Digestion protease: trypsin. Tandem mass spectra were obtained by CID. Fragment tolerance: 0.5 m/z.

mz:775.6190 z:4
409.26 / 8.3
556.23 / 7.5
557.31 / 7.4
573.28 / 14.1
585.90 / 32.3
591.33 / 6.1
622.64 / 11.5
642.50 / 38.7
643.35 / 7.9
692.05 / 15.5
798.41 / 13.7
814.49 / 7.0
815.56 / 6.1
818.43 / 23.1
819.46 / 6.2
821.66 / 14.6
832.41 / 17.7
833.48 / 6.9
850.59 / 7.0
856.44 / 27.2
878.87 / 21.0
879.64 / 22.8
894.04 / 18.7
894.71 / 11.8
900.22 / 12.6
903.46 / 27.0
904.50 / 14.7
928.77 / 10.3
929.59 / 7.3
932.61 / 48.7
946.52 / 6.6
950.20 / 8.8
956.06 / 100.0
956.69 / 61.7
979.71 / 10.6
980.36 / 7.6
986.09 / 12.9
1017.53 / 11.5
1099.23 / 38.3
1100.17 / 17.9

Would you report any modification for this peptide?
Yes - oxidation on M26.

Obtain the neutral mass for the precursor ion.
Neutral mass: 3098.447 Da; formula: (m/z − 1.00728) × 4.

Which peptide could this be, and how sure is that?
YAADLNRVPEDVDATSVIGNSNPAGM[Oxidation]HNR
Chance of being right: 0.99
Runners-up: none found

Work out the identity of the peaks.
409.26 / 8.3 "y3-NH3"
556.23 / 7.5 "y4-NH3"
557.31 / 7.4 "unassigned"
573.28 / 14.1 "y4"
585.90 / 32.3 "y11++"
591.33 / 6.1 "unassigned"
622.64 / 11.5 "unassigned"
642.50 / 38.7 "y12++"
643.35 / 7.9 "unassigned"
692.05 / 15.5 "y13++"
798.41 / 13.7 "y7"
814.49 / 7.0 "unassigned"
815.56 / 6.1 "unassigned"
818.43 / 23.1 "y23+++"
819.46 / 6.2 "unassigned"
821.66 / 14.6 "y16++"
832.41 / 17.7 "unassigned"
833.48 / 6.9 "unassigned"
850.59 / 7.0 "unassigned"
856.44 / 27.2 "y24+++"
878.87 / 21.0 "y17++"
879.64 / 22.8 "unassigned"
894.04 / 18.7 "y25+++"
894.71 / 11.8 "unassigned"
900.22 / 12.6 "b17-H2O++"
903.46 / 27.0 "b8"
904.50 / 14.7 "b8 13C"
928.77 / 10.3 "y18++"
929.59 / 7.3 "unassigned"
932.61 / 48.7 "y26+++"
946.52 / 6.6 "unassigned"
950.20 / 8.8 "unassigned"
956.06 / 100.0 "y27+++"
956.69 / 61.7 "b18-H2O++"
979.71 / 10.6 "y28+++"
980.36 / 7.6 "unassigned"
986.09 / 12.9 "y19++"
1017.53 / 11.5 "unassigned"
1099.23 / 38.3 "y21++"
1100.17 / 17.9 "unassigned"

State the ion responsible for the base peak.
That peak, m/z 956.06, is y27+++: the last 27 residues (ADLNRVPEDVDATSVIGNSNPAGMHNR), charge 3+.